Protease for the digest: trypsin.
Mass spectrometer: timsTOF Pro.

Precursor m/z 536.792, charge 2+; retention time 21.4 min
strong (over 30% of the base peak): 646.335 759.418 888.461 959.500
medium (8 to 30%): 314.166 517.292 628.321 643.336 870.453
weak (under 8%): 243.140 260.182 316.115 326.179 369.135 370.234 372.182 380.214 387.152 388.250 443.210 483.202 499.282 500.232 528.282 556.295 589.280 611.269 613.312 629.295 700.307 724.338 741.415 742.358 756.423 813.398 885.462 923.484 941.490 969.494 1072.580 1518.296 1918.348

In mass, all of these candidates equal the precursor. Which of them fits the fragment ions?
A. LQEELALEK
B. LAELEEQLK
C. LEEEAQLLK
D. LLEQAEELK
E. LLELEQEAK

B. Match counts for b and y ions: 3 for A, 10 for B, 4 for C, 2 for D and 1 for E.

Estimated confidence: 0.99
Matched peaks: 888.461 [y7+], 959.500 [y8+], 759.418 [y6+], 646.335 [y5+], 517.292 [y4+], 870.453 [y7-H2O+], 314.166 [b3+], 628.321 [y5-H2O+], 1072.580 [precursor+], 500.232 [internal-LEEQ], 941.490 [y8-H2O+], 741.415 [y6-H2O+], 813.398 [b7+], 388.250 [y3+], 499.282 [y4-H2O+], 528.282 [precursor-NH3++], 443.210 [internal-AELE], 556.295 [b5+], 380.214 [y6++]